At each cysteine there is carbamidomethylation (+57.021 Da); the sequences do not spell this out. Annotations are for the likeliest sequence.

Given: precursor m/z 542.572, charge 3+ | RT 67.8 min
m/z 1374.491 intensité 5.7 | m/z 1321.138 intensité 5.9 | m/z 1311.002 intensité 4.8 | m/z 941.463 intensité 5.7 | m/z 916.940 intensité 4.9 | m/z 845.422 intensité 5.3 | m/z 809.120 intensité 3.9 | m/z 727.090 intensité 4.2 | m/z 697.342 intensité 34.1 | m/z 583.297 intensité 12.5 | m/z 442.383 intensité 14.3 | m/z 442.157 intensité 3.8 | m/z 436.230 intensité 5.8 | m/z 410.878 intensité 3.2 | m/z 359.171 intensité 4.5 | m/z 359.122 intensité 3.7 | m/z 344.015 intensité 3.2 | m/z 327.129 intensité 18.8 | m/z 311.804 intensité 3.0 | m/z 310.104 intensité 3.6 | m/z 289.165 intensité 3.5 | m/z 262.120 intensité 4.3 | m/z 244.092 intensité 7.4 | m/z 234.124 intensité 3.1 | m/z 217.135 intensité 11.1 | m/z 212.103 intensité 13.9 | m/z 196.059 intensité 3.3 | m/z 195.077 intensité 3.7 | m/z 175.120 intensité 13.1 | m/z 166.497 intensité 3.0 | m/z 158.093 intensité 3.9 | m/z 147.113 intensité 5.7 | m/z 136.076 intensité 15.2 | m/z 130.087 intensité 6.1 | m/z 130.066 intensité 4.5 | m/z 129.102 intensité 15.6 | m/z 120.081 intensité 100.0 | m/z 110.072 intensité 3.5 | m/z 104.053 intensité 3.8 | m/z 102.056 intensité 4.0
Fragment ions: y1 = 175.12 | y2 = 289.17 | y3 = 436.23 | y4 = 583.30 | y5 = 697.34 | y7 = 941.46 | b2 = 244.09 | b3 = 359.12 | y1-NH3 = 158.09 | internal-PN = 212.10 | internal-FN-CO = 234.12 | internal-FN = 262.12 | internal-DPN = 327.13 | internal-PFN = 359.17 | internal-DPND = 442.16 | immonium E = 102.06 | immonium F = 120.08
Leading candidate: NEDPNDPFNFFNR (very strong)
Mods: none | Molecular formula: C72H96N20O24 | Bonds covered: 8 of 12 | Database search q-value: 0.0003 | Source protein: ATP-dependent zinc metalloprotease FtsH (ftsH, A0A0B7GPU4) | Protein positions: 10-22 | Observed mass: 1624.694 Da | Order taken from the database: N1-E2, P4-D6, P7-F8

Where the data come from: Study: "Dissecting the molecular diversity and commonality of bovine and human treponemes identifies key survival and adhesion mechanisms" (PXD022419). Sample details: material: cell pellet. Protease used: trypsin. The mass spectrometer was Q Exactive.